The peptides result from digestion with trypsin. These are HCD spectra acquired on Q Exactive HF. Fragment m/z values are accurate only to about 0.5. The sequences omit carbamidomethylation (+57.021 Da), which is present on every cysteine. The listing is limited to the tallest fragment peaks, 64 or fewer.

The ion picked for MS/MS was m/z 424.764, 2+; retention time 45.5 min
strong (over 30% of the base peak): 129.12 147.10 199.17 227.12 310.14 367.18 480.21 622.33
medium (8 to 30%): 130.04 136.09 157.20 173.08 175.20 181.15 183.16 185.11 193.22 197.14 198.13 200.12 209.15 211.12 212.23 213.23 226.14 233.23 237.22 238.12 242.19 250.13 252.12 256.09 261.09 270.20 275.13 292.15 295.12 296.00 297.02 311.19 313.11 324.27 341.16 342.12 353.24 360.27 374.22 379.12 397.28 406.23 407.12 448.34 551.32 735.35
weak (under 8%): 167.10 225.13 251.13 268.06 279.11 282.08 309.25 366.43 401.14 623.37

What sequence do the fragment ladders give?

A neutral mass of 847.513 Da follows from the precursor at m/z 424.764 with charge 2+.

Reading from the C-terminal end, the y series starts at water plus a proton (19.018):
y1 147.10: +128.08 = K/Q
y2 310.14: +163.04 = Y
y3 367.18: +57.04 = G
y4 480.21: +113.03 = L/I
y5 551.32: +71.11 = A
y6 622.33: +71.01 = A
y7 735.35: +113.02 = L/I
Subtract the last y ion from the whole peptide (MH+): 113.17 = L/I

This spectrum was matched to LLAALGYK, which has a computed mass of 847.517 Da. Caveat: nothing in these steps tells L from I or K from Q.

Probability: 0.95
Could also be: IINTFLK, probability 0.05
Marked peaks for the leading candidate:
ion	m/z
y1-H2O	129.12
Imm-Y	136.09
y1	147.10
a2	199.17
b2-H2O	209.15
b2	227.12
a3	270.20
y2-H2O	292.15
y2	310.14
y3	367.18
y4	480.21
y5	551.32
y6	622.33
y6 isotope	623.37
y7	735.35